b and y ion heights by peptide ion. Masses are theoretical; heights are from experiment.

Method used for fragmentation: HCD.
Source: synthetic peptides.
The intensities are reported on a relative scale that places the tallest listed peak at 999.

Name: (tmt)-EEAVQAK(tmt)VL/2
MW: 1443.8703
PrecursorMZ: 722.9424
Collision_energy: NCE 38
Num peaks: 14
231.1703 70 y2
359.2128 480 b1
488.2554 490 b2
559.2925 509 b3
588.4282 220 y3
607.8609 999 b7^2+
657.3951 539 b8^2+
658.3609 490 b4
659.4653 190 y4
786.4195 430 b5
787.5239 330 y5
857.4566 260 b6
886.5923 160 y6
957.6295 200 y7

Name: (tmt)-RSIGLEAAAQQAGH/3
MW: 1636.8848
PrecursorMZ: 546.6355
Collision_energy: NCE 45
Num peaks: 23
156.0768 999 y1
193.6393 30 b1^2+
213.0982 400 y2
237.1553 30 b2^2+
284.1353 110 y3
322.2081 70 b4^2+
378.7501 60 b5^2+
386.2713 40 b1
443.2714 649 b6^2+
473.3033 20 b2
478.7899 609 b7^2+
514.3085 649 b8^2+
549.8271 260 b9^2+
586.3874 20 b3
613.8564 130 b10^2+
643.4089 50 b4
677.8857 30 b11^2+
756.4929 40 b5
885.5355 130 b6
956.5726 90 b7
1027.6097 100 b8
1098.6469 80 b9
1226.7054 30 b10

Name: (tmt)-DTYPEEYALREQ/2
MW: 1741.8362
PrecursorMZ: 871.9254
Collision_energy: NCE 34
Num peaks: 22
147.0764 83 y1
276.1190 55 y2
345.1971 999 b1
432.2201 139 y3
446.2448 805 b2
545.3042 55 y4
609.3082 999 b3
616.3413 139 y5
706.3609 55 b4
734.3695 278 b10^2+
779.4046 389 y6
798.8908 166 b11^2+
835.4035 333 b5
908.4472 305 y7
964.4461 611 b6
1037.4899 83 y8
1127.5094 194 b7
1134.5426 694 y9
1198.5465 166 b8
1297.6060 166 y10
1311.6306 55 b9
1398.6536 361 y11

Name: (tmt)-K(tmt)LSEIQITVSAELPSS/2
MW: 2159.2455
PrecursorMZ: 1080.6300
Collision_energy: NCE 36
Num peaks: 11
193.0819 125 y2
290.1347 666 y3
403.2187 42 y4
587.4281 333 b1
686.4342 999 b8^2+
700.5121 125 b2
735.9684 83 b9^2+
779.4844 125 b10^2+
787.5442 125 b3
916.5868 583 b4
1029.6709 458 b5

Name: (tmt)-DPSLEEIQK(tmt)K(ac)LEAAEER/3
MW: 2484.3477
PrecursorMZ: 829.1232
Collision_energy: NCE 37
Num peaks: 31
175.1190 500 y1
304.1616 230 y2
345.1971 999 b1
433.2041 40 y3
504.2412 40 y4
529.2819 60 b3
575.2784 200 y5
642.3660 50 b4
672.8879 60 y9^2+
704.3210 120 y6
736.9172 90 y10^2+
749.9295 140 b9^2+
771.4086 130 b5
793.4592 110 y11^2+
817.4050 110 y7
834.9822 190 b10^2+
857.9805 90 y12^2+
891.5243 150 b11^2+
900.4512 200 b6
922.5018 40 y13^2+
956.0456 230 b12^2+
987.5106 110 y8
991.5641 100 b13^2+
1013.5353 70 b7
1022.5598 40 y15^2+
1027.0828 50 b14^2+
1071.0862 679 y16^2+
1091.6040 80 b15^2+
1141.5939 30 b8
1156.1252 120 b16^2+
1472.8270 30 y10

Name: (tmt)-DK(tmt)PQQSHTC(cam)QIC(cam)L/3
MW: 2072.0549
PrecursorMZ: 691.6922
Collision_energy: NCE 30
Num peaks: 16
132.1019 57 y1
292.1326 999 y2
345.1971 200 b1
351.7312 114 b2^2+
405.2166 114 y3
464.2868 86 b4^2+
528.3161 143 b5^2+
533.2752 29 y4
571.8322 314 b6^2+
640.3616 599 b7^2+
690.8854 371 b8^2+
702.4550 57 b2
770.9008 342 b9^2+
834.9301 999 b10^2+
891.4720 514 b11^2+
1142.6570 29 b6